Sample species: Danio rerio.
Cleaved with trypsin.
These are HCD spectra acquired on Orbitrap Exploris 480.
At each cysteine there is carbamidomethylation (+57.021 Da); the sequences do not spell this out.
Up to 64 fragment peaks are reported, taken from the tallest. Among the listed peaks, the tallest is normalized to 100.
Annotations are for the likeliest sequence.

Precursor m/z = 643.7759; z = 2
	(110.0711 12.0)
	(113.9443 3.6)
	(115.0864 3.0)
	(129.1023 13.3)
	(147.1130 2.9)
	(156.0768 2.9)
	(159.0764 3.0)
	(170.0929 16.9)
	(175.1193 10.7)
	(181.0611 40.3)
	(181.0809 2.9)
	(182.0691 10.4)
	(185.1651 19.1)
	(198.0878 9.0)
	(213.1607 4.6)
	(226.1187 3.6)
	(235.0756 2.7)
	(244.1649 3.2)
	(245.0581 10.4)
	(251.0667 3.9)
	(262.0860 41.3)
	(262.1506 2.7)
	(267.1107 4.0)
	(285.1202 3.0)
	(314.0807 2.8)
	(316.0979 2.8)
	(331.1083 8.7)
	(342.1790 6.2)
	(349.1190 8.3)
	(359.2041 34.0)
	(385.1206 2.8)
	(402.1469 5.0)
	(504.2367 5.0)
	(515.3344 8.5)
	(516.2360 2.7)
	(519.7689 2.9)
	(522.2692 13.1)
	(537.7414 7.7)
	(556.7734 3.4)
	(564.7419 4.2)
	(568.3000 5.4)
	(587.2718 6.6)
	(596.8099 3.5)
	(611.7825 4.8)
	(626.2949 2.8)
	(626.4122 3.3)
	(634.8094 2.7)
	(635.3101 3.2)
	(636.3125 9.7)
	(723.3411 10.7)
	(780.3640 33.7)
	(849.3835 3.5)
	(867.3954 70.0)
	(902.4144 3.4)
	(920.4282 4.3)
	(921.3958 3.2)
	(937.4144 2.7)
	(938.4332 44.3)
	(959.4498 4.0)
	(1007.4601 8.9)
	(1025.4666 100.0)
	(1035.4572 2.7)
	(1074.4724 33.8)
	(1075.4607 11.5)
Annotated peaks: int. SA 159.0764 | y1 175.1193 | b2-CH4SO 198.0878 | int. M[+15.9949]S 235.0756 | b2-NH3 245.0581 | b2 262.0860 | y2 262.1506 | b3-CH4SO 285.1202 | b3-H2O 331.1083 | y3-NH3 342.1790 | b3 349.1190 | y3 359.2041 | b4-H2O 402.1469 | y10-H2O++ 504.2367 | y4 522.2692 | y5 636.3125 | y6 723.3411 | y7 780.3640 | y8-H2O 849.3835 | y8 867.3954 | y9-H2O 920.4282 | y9 938.4332 | y10-H2O 1007.4601 | y10 1025.4666
Leading candidate: NM[+15.9949]SASGSNYPSR (firm)
Modified residues: oxidation on M2; Formula: C50H79N17O21S; Mass error: +1.2 ppm; From protein: trypsin (prss1, Q561Z7); Species: Danio rerio